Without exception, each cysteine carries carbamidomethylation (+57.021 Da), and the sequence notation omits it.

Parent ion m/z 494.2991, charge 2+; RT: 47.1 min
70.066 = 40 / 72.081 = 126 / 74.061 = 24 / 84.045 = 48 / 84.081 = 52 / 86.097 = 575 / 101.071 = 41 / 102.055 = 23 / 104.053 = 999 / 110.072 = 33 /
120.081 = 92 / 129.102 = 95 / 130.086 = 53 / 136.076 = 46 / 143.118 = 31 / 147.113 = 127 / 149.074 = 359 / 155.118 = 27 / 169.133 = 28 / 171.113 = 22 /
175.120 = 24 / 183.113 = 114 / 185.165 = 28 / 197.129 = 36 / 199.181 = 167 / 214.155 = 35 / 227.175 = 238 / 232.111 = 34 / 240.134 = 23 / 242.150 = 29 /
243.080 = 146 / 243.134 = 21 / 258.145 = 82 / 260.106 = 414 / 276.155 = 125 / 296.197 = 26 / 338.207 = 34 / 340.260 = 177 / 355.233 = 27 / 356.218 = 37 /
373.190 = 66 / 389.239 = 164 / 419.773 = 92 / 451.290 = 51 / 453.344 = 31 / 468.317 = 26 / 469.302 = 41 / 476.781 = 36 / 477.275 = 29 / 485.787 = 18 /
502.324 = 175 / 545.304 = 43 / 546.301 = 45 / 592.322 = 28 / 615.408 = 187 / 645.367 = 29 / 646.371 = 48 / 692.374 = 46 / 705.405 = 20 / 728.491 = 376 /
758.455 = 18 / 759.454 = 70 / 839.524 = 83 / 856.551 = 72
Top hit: MQIILLEK (0.99)
Molecular formula: C45H82N10O12S
Precursor mass error: +0.2 ppm
Intensity explained: 67%
Protein match: Large ribosomal subunit protein bL9 (rplI, Q0K9E8)
Peaks accounted for: 84.045 is Imm-E-H2O; 84.081 is Imm-K-NH3; 86.097 is Imm-L/I; 101.071 is Imm-Q; 102.055 is Imm-E; 104.053 is Imm-M; 129.102 is y1-H2O+; 130.086 is y1-NH3+; 147.113 is y1+; 214.155 is internal QI-CO; 232.111 is a2+; 242.150 is internal QI; 243.080 is b2-NH3+; 243.134 is internal LE; 258.145 is y2-H2O+; 260.106 is b2+; 276.155 is y2+; 338.207 is internal LLE-H2O; 355.233 is internal QII; 356.218 is internal LLE; 373.190 is b3+; 389.239 is y3+; 419.773 is y7-H2O++; 453.344 is internal IILL; 468.317 is internal QIIL; 469.302 is internal ILLE; 485.787 is precursor-NH3++; 502.324 is y4+; 615.408 is y5+; 728.491 is y6+; 839.524 is y7-NH3+; 856.551 is y7+
Likely interfering peptide: LLLVNLSGR (2+, m/z 492.81): 175.120 is y1+; 227.175 is b2+; 340.260 is b3+; 546.301 is y5+; 645.367 is y6+; 758.455 is y7+

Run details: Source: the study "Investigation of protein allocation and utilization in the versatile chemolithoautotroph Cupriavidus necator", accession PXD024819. The biological source of the sample is Cupriavidus necator H16. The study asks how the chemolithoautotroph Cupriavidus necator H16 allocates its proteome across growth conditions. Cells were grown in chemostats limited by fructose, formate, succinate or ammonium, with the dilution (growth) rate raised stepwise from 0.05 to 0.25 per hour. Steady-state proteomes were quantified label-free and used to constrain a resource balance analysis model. The sample: strain: H16 (DSM 428); genome: GCA_000009285.2; material: whole cells; setting: chemostat steady state; medium: minimal medium, ammonium limitation (fructose carbon source); dilution rate: 0.20 per hour. Proteolysis was carried out with trypsin. Acquired on Q Exactive HF with HCD.